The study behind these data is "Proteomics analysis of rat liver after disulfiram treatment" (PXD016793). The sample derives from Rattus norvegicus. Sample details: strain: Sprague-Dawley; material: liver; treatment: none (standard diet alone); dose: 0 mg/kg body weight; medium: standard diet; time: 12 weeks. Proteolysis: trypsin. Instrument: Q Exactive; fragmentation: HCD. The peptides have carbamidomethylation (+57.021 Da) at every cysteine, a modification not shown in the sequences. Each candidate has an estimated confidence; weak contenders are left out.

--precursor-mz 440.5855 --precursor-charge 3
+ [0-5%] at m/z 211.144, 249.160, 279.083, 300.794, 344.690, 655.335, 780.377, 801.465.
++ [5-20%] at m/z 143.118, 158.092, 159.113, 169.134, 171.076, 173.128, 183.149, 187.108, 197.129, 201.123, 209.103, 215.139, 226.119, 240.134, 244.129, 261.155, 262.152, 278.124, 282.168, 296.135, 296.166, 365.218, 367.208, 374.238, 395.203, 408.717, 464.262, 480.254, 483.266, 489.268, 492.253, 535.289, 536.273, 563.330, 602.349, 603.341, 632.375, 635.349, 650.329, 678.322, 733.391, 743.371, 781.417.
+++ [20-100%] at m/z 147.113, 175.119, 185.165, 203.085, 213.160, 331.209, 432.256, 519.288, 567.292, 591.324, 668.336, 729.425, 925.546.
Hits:
1. VSAHPVPLSTGVR [0.99]
Modified residues: none; Formula: C58H98N18O17; Calculated monoisotopic mass: 1318.7357 Da; Precursor error: -0.8 ppm; Share of listed intensity explained: 42%; Cleavages seen: 9 of 12; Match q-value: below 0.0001; From protein: N-myc (and STAT) interactor (Nmi, A0ABK0L347); Residues: 133-145; Species: Rattus norvegicus; Observed mass: 1318.735 Da; Stretches of unproven order: V1-S2, A3-H4, G11-V12
Labelled peaks: y1-NH3 (158.092) | a2 (159.113) | y1 (175.119) | b2 (187.108) | b3-H2O (240.134) | SAH-H2O internal (278.124) | SAH internal (296.135) | b6^2 (296.166) | y3 (331.209) | b7^2 (344.690) | y7^2 (365.218) | a4 (367.208) | b4 (395.203) | y4 (432.256) | a5 (464.262) | b5 (492.253) | y5 (519.288) | a6 (563.330) | b6 (591.324) | y6 (632.375) | y7 (729.425) | b8 (801.465) | y9 (925.546)
Likely interfering peptide: VLTSAFSR [z=2] - b2 (213.160) | y2 (262.152) | y4 (480.254) | y5 (567.292) | y6 (668.336) | y7 (781.417)